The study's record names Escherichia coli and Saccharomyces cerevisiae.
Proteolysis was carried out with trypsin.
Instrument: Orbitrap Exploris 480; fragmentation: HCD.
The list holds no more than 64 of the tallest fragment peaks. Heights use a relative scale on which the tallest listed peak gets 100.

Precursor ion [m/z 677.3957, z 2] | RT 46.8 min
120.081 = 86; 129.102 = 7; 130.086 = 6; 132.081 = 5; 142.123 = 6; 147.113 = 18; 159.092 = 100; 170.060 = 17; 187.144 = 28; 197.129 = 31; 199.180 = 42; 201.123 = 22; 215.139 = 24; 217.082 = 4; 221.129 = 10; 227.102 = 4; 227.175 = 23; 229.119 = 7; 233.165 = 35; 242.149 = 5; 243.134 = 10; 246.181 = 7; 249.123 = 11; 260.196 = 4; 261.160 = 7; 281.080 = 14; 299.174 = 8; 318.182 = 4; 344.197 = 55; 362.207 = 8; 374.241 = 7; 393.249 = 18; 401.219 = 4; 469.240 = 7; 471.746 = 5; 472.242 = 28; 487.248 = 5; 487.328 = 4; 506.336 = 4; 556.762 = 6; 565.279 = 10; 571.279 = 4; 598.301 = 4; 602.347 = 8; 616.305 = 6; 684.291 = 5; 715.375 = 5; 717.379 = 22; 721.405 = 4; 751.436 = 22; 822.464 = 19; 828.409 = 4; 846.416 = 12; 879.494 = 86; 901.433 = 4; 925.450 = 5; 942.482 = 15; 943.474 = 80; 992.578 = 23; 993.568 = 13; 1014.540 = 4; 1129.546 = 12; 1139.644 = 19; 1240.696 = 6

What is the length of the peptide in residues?
It has 13 residues.

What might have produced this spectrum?
#1 ITFIGAGSTIFVK 0.99

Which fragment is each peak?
{"imm. F": 120.08, "y1-H2O+": 129.10, "y1-NH3+": 130.09, "y1+": 147.11, "a2+": 187.14, "b2-H2O+": 197.13, "b2+": 215.14, "int. TF-CO": 221.13, "int. FI-CO": 233.17, "int. IGA": 242.15, "y2+": 246.18, "int. TF": 249.12, "int. FI": 261.16, "int. FIG": 318.18, "b3-H2O+": 344.20, "b3+": 362.21, "y3+": 393.25, "y4+": 506.34, "y7+": 751.44, "y8+": 822.46, "y9+": 879.49, "y10+": 992.58, "y11+": 1139.64, "y12+": 1240.70}

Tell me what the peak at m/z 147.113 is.
The signal at m/z 147.113 corresponds to y1+, namely the last residue (K), charge 1+.